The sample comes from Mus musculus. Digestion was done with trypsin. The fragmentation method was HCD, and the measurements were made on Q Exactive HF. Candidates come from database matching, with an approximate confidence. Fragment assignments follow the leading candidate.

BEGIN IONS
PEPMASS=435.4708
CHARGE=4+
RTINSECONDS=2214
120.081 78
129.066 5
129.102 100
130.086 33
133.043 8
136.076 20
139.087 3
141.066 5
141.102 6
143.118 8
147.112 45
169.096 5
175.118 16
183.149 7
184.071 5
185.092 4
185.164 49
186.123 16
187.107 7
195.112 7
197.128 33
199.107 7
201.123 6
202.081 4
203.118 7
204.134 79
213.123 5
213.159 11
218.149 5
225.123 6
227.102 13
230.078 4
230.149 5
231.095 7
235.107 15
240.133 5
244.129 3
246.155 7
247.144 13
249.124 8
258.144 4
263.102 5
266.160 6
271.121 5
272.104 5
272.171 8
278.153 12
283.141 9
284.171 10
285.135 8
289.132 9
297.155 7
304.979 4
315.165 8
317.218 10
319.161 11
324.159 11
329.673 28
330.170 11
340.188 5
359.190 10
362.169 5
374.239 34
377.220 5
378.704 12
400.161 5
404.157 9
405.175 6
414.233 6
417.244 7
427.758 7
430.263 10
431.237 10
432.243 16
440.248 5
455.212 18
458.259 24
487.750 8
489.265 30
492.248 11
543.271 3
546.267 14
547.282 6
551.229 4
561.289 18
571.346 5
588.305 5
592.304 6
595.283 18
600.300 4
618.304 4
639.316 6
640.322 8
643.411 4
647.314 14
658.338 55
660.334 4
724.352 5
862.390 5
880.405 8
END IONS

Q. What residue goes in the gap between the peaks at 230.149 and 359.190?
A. The gap is 129.041, which matches glutamate (E), residue mass 129.043.

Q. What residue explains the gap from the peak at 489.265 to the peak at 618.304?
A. Observed difference: 129.039. Matching residue: glutamate (E). Residue mass: 129.043.

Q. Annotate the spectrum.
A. {"y1+": 147.112, "y2+": 204.134, "y3+": 317.218, "y4+": 374.239, "y5+": 489.265, "y6+": 618.304, "y8+": 880.405, "b2+": 230.149, "b3+": 359.190, "b4+": 458.259, "b5+": 571.346, "b8++": 487.750, "b9++": 561.289, "y1-H2O+": 129.102, "y1-NH3+": 130.086, "y2-H2O+": 186.123, "y2-NH3+": 187.107, "y6-H2O+": 600.300, "y8-H2O+": 862.390, "b2-NH3+": 213.123, "b4-H2O+": 440.248, "a4+": 430.263, "int. C[Carbamidomethyl]KD": 404.157, "int. C[Carbamidomethyl]KDF": 551.229, "F immonium": 120.081, "C(cam) immonium": 133.043}

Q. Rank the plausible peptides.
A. KTEVLC[Carbamidomethyl]KDFEDGIGK
Match probability: 0.99

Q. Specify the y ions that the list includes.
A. y1, y2, y3, y4, y5, y6 and y8.